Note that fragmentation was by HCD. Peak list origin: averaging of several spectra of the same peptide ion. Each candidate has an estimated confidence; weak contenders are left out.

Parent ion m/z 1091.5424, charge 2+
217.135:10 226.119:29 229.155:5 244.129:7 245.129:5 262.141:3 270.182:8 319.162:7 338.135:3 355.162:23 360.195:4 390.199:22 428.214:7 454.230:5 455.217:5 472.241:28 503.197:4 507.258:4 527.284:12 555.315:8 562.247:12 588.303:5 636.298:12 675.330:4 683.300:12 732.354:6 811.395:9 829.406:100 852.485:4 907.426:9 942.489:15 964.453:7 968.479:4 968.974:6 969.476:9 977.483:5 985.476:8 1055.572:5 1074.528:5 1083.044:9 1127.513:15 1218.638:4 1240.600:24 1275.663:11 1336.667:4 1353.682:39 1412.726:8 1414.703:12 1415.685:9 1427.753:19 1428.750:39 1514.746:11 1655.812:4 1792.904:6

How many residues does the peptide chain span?
Residue count: 21.

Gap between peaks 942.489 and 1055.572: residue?
The peaks are 113.083 apart, matching leucine or isoleucine (L/I) with residue mass 113.084.

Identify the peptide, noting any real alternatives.
1. IDQGLNEHGYIIPGLGDAGDK - 99%

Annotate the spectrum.
244.129 (y2-18); 262.141 (y2); 319.162 (y3); 390.199 (y4); 527.284 (b5); 562.247 (y6); 675.330 (y7); 732.354 (y8); 811.395 (y9-18); 829.406 (y9); 907.426 (b8); 942.489 (y10); 964.453 (b9); 968.479 (y19-18^2); 968.974 (y19-17^2); 969.476 (y19-17^2 M+1); 977.483 (y19^2); 1055.572 (y11); 1083.044 (precursor-17^2); 1127.513 (b10); 1218.638 (y12); 1240.600 (b11); 1275.663 (y13); 1336.667 (b12-17); 1353.682 (b12); 1412.726 (y14); 1655.812 (y16); 1792.904 (b17)